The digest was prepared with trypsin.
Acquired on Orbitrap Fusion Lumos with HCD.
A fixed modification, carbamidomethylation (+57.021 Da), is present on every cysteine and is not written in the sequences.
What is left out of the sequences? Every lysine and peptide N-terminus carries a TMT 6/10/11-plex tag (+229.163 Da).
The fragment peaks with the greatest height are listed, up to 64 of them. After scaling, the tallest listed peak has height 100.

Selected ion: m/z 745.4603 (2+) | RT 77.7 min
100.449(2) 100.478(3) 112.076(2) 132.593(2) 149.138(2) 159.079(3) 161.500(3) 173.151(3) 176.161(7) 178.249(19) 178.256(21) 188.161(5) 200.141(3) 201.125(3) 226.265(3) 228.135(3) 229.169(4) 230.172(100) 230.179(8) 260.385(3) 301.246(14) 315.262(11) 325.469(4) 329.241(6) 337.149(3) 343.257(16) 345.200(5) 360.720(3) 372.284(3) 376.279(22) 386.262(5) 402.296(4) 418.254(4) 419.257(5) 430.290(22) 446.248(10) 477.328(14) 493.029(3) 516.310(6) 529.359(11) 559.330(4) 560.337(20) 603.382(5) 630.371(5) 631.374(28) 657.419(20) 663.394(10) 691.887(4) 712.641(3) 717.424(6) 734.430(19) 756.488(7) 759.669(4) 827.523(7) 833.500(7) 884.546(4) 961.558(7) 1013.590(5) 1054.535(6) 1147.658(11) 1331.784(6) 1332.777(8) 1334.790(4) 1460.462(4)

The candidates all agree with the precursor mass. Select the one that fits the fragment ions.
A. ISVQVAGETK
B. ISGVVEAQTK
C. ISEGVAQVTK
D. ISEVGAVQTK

Option A. Matched b and y ions stand at 15 for A, 6 for B, 7 for C and 7 for D.

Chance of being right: 0.99
Labelled peaks: y1 376.279; y2 477.328; y4 663.394; y5 734.430; y6 833.500; y7 961.558; y9 1147.658; b1 343.257; b2 430.290; b3 529.359; b4 657.419; b5 756.488; b6 827.523; b7 884.546; b8 1013.590; a1 315.262; a2 402.296; internal VAG 228.135; tag ion 230.172